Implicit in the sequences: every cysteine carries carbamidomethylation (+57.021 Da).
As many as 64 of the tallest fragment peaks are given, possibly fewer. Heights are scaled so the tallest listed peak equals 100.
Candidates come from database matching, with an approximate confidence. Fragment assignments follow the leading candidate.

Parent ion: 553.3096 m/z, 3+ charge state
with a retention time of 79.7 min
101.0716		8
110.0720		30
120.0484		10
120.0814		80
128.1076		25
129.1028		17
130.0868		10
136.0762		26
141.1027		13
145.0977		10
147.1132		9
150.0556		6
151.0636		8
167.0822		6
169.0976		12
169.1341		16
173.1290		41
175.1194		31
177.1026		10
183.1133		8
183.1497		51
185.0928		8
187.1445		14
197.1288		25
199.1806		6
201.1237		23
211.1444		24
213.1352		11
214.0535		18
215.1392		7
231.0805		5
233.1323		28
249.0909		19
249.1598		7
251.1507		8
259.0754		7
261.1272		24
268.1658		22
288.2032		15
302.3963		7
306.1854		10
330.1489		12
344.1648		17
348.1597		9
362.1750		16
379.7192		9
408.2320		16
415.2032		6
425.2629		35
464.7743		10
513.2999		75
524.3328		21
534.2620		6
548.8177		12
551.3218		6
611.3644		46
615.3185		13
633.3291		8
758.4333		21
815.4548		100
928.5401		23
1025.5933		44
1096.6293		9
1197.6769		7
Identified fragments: {"immonium H": 110.07, "immonium F": 120.08, "AP-CO internal": 141.10, "AP internal": 169.10, "a2": 173.13, "y1": 175.12, "b2-H2O": 183.11, "PL-CO internal": 183.15, "LT-CO internal": 187.14, "LT-H2O internal": 197.13, "b2": 201.12, "PL internal": 211.14, "y3++": 213.14, "LT internal": 215.14, "TM[+15.9949]-H2O internal": 231.08, "M[+15.9949]L-CO internal": 233.13, "TM[+15.9949] internal": 249.09, "HL internal": 251.15, "M[+15.9949]L internal": 261.13, "PLG internal": 268.17, "y2": 288.20, "y5++": 306.19, "b3-H2O": 330.15, "TM[+15.9949]L-H2O internal": 344.16, "b3": 348.16, "TM[+15.9949]L internal": 362.18, "y6++": 379.72, "y7++": 408.23, "y3": 425.26, "y8++": 464.77, "y9++": 513.30, "y4": 524.33, "y10++": 548.82, "y5": 611.36, "b6-H2O": 615.32, "b6": 633.33, "y6": 758.43, "y7": 815.45, "y8": 928.54, "y9": 1025.59, "y10": 1096.63, "y11": 1197.68}
Peptide call: VTM[+15.9949]LTAPLGFSVHLR (0.99)
Modifications: oxidation on M3
Calculated monoisotopic mass: 1656.9021 Da
Error: +2.9 ppm
Backbone bonds with an ion: 13 of 14
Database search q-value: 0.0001
Organism: Homo sapiens
Order not fixed by the main ion series: V1-T2

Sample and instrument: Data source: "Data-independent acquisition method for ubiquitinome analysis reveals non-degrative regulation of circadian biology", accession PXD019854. This sample is of Homo sapiens origin. Sample details: strain: U2OS; material: cells; treatment: MG132 (proteasome inhibitor); dose: 10 µM; time: 4 h; medium: DMEM with 10% fetal bovine serum; extract: diGly (K-ε-GG) antibody enrichment; fraction: pool P2. The protease used was trypsin. Data were collected with HCD fragmentation on Q Exactive.